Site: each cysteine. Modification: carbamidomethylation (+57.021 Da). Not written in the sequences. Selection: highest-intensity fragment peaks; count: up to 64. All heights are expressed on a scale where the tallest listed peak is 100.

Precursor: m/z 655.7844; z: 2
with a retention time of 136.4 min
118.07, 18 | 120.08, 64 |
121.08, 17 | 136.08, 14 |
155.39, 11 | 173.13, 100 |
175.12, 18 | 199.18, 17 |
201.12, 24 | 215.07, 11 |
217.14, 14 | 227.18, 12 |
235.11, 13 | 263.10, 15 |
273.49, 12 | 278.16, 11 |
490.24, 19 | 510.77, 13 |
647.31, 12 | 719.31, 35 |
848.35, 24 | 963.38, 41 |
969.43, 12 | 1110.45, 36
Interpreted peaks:
* 175.12 = y1 +R
* 490.24 = y3 +WE
* 719.31 = y6 +GGD
* 848.35 = y7 +E
* 963.38 = y8 +D
* 1110.45 = y9 +F
* 201.12 = b2 +SL
* 173.13 = a2
* 235.11 = int. FD-CO
* 263.10 = int. FD
* 120.08 = immonium F
Putative peptide: SLFDEGGDWER
Probability: 0.99
Modifications: none
Molecular formula: C57H79N15O21
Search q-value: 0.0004
Precursor neutral mass: 1309.554 Da
Order not fixed by the main ion series: S1-L2, G6-D8, W9-E10

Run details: The origin of the sample is Physcomitrium patens. Experimental condition: material: protonema; treatment: high light; time: 1 h; mixed genotypes: wild type background (plastid roGFP2 sensor line) and gr1 knockout. Protease for the digest: trypsin. Note that the data were acquired on Q Exactive with HCD fragmentation.